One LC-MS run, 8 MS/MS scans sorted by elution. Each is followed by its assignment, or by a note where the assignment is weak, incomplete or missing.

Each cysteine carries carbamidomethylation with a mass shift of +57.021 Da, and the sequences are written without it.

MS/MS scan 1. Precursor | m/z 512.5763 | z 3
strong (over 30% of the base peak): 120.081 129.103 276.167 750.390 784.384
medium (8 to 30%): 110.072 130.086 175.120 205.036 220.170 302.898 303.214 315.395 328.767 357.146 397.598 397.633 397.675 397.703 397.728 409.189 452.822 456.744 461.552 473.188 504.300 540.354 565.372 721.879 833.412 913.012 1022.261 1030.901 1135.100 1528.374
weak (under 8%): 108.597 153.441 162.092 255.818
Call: unidentified
Precursor neutral mass: 1534.707 Da

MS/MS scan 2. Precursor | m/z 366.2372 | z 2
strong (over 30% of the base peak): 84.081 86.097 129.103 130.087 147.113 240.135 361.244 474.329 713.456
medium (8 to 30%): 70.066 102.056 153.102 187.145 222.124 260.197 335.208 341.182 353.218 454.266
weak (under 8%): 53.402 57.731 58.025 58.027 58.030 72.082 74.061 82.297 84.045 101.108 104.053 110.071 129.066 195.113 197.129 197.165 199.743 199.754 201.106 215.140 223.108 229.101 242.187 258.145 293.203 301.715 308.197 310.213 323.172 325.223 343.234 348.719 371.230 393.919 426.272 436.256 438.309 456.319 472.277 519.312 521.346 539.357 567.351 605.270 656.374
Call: TGVITLK
Confidence in the match: 0.20
Other possibilities: TGIVTLK 0.10
Precursor neutral mass: 730.460 Da
Fragment ions for the leading candidate: 72.082 immonium V | 74.061 a1 | 84.081 immonium K-NH3 | 86.097 immonium L/I | 101.108 immonium K | 129.103 y1-H2O | 130.087 y1-NH3 | 147.113 y1 | 187.145 internal IT-CO | 197.129 internal IT-H2O | 215.140 internal IT | 240.135 b3-H2O | 242.187 y2-H2O | 258.145 b3 | 260.197 y2 | 343.234 y3-H2O | 353.218 b4-H2O | 361.244 y3 | 371.230 b4 | 454.266 b5-H2O | 456.319 y4-H2O | 472.277 b5 | 474.329 y4 | 567.351 b6-H2O

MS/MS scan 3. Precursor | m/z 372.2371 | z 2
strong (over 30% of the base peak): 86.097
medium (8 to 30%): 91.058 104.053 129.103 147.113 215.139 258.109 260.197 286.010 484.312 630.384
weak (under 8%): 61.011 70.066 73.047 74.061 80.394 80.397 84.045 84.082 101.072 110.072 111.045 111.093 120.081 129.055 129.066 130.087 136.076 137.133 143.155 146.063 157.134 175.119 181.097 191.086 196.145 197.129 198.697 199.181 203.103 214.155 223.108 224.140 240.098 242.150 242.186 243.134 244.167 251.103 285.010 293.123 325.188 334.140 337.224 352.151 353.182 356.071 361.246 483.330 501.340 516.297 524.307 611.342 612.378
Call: IAGIELK
Confidence in the match: 0.40
Other possibilities: EIIAGLK 0.15
Precursor neutral mass: 742.460 Da
Fragment ions for the leading candidate: 84.045 immonium E-H2O | 84.082 immonium K-NH3 | 86.097 immonium L/I | 101.072 internal AG-CO | 129.066 internal AG | 129.103 y1-H2O | 130.087 y1-NH3 | 147.113 y1 | 157.134 a2 | 214.155 a3 | 215.139 internal IE-CO | 224.140 b3-H2O | 242.150 b3 | 242.186 y2-H2O | 243.134 internal IE | 260.197 y2 | 337.224 b4-H2O | 484.312 y4-H2O | 612.378 y6-H2O | 630.384 y6

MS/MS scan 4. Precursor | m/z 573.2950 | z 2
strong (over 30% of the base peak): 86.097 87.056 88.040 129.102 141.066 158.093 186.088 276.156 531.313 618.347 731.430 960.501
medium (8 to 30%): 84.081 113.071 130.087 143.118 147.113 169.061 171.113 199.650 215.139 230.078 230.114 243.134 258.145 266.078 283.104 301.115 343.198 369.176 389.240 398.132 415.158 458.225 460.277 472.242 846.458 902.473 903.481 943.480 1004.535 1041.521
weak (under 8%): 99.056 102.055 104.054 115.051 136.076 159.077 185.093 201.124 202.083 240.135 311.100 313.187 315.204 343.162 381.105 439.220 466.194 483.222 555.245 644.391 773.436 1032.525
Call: NGNEITQEIK
Confidence in the match: 0.60
Other possibilities: NGNEITQIEK 0.10
Precursor neutral mass: 1144.575 Da
Fragment ions for the leading candidate: 84.081 immonium K-NH3 | 86.097 immonium L/I | 87.056 a1 | 102.055 immonium E | 129.102 y1-H2O | 130.087 y1-NH3 | 147.113 y1 | 283.104 internal GNE-H2O | 301.115 internal GNE | 343.198 internal ITQ | 389.240 y3 | 398.132 b4-NH3 | 415.158 b4 | 458.225 internal NEIT | 472.242 internal EITQ | 618.347 y5 | 731.430 y6

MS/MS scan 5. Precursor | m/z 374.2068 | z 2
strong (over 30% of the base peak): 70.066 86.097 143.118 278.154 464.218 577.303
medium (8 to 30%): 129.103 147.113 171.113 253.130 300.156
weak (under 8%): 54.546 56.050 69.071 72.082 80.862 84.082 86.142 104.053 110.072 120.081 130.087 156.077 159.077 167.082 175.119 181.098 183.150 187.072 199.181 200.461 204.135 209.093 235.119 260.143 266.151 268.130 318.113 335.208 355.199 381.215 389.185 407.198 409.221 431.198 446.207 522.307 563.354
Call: GLIGEMK
Confidence in the match: 0.90
Other possibilities: nothing close
Precursor error: -0.8 ppm
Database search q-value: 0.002
Precursor neutral mass: 746.399 Da
Residues whose order the peaks leave open: G1-L2
Fragment ions: 84.082 immonium K-NH3 | 86.097 immonium L/I | 104.053 immonium M | 129.103 y1-H2O | 130.087 y1-NH3 | 143.118 a2 | 147.113 y1 | 159.077 internal GE-CO | 171.113 b2 | 187.072 internal GE | 260.143 y2-H2O | 278.154 y2 | 300.156 internal IGE | 318.113 internal GEM | 389.185 y3-H2O | 407.198 y3 | 431.198 internal IGEM | 446.207 y4-H2O | 464.218 y4 | 577.303 y5

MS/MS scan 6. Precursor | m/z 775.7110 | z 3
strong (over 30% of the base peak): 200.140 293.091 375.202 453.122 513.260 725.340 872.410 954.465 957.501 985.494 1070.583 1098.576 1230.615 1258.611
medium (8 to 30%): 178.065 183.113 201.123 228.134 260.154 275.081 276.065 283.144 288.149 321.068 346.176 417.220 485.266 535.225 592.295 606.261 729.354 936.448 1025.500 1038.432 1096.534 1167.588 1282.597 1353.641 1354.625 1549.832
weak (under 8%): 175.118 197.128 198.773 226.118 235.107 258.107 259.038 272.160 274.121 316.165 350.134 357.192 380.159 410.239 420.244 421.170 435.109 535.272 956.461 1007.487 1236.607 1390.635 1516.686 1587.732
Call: unidentified
Precursor neutral mass: 2324.111 Da

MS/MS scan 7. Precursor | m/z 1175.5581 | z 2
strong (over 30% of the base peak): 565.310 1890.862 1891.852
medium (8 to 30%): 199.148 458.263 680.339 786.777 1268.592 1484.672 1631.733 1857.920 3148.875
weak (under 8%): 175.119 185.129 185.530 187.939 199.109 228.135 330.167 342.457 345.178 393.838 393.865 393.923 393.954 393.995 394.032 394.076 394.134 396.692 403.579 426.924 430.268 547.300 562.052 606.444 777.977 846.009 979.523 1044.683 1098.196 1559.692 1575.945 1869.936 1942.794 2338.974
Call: unassigned
Precursor neutral mass: 2349.102 Da

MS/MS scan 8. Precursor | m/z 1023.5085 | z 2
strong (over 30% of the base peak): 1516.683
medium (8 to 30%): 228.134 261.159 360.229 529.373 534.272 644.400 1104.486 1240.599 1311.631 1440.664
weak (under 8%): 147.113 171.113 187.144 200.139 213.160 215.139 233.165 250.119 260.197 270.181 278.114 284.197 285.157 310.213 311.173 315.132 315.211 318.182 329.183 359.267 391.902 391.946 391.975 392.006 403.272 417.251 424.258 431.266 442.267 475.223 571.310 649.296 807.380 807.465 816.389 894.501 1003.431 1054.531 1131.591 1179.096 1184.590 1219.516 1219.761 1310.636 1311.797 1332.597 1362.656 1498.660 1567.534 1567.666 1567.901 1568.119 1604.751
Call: none found
Precursor neutral mass: 2045.002 Da

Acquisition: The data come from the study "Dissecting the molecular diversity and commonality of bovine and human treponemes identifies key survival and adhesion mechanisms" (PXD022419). Experimental condition: organism: Treponema phagedenis; material: cell pellet. Proteins were subjected to digestion with trypsin. Instrument: Q Exactive.